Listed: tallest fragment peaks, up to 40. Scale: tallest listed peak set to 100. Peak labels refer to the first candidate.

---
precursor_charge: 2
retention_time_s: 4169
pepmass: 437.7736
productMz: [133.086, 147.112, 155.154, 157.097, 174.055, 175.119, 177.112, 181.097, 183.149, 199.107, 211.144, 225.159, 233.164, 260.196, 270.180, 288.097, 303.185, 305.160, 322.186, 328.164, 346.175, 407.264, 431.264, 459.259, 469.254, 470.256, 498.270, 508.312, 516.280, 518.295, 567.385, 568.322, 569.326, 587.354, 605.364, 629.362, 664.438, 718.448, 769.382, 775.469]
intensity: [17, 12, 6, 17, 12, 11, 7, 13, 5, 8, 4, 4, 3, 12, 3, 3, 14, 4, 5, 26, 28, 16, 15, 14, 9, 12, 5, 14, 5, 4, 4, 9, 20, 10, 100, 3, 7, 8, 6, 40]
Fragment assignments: {"y1": 147.11, "b2": 157.10, "PT-H2O internal": 181.10, "LP-CO internal": 183.15, "PT internal": 199.11, "LP internal": 211.14, "y2": 260.20, "b3": 270.18, "y5++": 303.19, "PTF-H2O internal": 328.16, "PTF internal": 346.18, "y3": 407.26, "LPTF internal": 459.26, "y4": 508.31, "y5-H2O": 587.35, "y5": 605.36, "y6": 718.45, "y7": 775.47}
ID: VGLPTFLK
How sure: 0.99
Formula: C43H71N9O10
Precursor mass error: +0.3 ppm
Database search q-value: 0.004
Precursor neutral mass: 873.533 Da

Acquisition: The proteins were cleaved with trypsin. Spectra were acquired on Q Exactive.